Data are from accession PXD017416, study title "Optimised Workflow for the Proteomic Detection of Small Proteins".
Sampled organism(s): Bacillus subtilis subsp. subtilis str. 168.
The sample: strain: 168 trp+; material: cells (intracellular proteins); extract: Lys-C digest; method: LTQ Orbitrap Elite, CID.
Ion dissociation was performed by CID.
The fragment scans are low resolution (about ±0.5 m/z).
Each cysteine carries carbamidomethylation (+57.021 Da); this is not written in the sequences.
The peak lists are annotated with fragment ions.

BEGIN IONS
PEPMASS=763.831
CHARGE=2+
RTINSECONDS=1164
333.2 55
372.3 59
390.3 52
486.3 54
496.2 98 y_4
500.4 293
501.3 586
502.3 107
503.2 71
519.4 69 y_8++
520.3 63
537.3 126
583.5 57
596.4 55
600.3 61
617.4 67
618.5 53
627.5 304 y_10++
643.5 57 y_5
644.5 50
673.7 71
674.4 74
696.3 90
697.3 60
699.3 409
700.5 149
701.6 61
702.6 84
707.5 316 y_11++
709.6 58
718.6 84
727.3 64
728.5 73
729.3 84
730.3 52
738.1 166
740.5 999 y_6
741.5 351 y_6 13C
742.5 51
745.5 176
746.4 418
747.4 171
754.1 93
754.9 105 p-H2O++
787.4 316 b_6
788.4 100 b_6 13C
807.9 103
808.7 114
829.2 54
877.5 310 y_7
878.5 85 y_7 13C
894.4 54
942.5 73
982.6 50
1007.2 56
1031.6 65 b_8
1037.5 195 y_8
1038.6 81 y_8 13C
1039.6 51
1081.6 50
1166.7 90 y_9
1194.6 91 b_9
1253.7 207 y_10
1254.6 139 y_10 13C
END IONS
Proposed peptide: ICSECHPFYTGR (0.99)
PTMs: only the fixed ones
Formula: C65H95N19O20S2
Bond coverage: 9 of 11
Termini: one end was not made by the enzyme
Residues whose order the peaks leave open: T10-R12